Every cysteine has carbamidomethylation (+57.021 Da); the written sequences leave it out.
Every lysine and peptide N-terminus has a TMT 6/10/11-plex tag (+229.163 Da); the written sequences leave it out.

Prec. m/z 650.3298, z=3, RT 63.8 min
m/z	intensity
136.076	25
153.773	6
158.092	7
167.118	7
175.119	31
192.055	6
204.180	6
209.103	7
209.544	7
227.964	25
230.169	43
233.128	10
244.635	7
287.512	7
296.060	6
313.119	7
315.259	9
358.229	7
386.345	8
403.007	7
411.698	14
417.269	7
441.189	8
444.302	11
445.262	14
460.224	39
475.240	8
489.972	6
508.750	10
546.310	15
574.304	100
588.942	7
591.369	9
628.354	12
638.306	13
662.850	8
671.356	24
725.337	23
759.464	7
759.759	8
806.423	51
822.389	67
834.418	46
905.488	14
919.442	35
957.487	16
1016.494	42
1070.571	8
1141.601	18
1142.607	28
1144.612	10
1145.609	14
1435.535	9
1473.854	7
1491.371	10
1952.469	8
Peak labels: 136.076 Y immonium, 158.092 y1-NH3, 175.119 y1, 230.169 cleaved tag, 358.229 b2, 411.698 y6 2+, 417.269 a3, 445.262 b3, 460.224 y7 2+, 475.240 y3, 508.750 y8 2+, 546.310 a4, 574.304 b4, 638.306 y4, 671.356 b5, 725.337 y5, 806.423 a6, 822.389 y6, 834.418 b6, 919.442 y7, 1016.494 y8
Peptide call: AGSEPYVPPPSYWNR
Confidence in the match: 99%
Mods: only the fixed ones; Calculated mass: 1947.9682 Da; Matched intensity: 64%; Bond coverage: 12 of 14; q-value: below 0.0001; Precursor neutral mass: 1947.968 Da

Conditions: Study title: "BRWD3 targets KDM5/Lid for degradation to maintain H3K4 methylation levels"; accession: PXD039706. The sample comes from Drosophila melanogaster. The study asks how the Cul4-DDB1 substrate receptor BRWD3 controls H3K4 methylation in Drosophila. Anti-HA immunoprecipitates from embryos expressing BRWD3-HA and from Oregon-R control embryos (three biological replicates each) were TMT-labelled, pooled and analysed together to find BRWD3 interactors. Sample details: material: embryos; time: 18-24 h after egg laying; extract: anti-HA immunoprecipitation; mixed conditions: BRWD3-HA IP and Oregon-R control IP, 3 replicates each. The peptides come from proteins digested with trypsin. Mass spectrometer Orbitrap Fusion, fragmentation HCD.